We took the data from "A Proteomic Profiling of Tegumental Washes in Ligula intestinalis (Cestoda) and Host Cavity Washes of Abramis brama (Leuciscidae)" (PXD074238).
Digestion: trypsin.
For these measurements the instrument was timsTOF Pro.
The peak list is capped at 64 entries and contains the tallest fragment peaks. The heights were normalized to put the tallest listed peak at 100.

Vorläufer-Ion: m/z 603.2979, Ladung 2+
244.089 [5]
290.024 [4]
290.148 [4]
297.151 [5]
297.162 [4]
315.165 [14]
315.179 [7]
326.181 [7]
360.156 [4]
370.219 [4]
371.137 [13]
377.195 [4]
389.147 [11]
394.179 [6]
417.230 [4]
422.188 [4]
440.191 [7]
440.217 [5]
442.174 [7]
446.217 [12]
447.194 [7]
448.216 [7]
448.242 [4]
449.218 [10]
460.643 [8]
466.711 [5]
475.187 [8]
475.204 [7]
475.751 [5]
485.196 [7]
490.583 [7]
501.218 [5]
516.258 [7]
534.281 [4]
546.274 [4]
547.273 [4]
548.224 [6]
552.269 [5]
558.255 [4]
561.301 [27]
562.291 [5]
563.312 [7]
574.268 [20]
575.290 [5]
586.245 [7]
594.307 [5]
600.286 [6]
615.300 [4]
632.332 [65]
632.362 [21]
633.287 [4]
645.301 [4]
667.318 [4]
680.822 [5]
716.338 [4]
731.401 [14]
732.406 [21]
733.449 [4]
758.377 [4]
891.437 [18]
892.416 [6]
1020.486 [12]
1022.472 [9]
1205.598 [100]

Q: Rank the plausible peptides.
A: GKEC[Carbamidomethyl]VAIASDR (firm, 99%)

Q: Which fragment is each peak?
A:
1205.598	precursor
632.332	y6
561.301	y5
574.268	b5
891.437	y8
315.165	b3
731.401	y7
371.137	internal EC[Carbamidomethyl]V-H2O
446.217	y8++
1020.486	y9
389.147	internal EC[Carbamidomethyl]V
475.204	b4
448.216	y4
297.151	b3-H2O
594.307	precursor-H2O++
645.301	b6
758.377	b7
615.300	y6-NH3
290.148	y2
546.274	a5
360.156	y3-NH3

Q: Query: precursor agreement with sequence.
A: The computed m/z is 603.3008; the error is therefore -4.8 ppm.

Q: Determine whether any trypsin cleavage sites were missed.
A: 1, located after K2.

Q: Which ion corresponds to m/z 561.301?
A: m/z 561.301: y5, the last 5 residues (IASDR), charge 1+.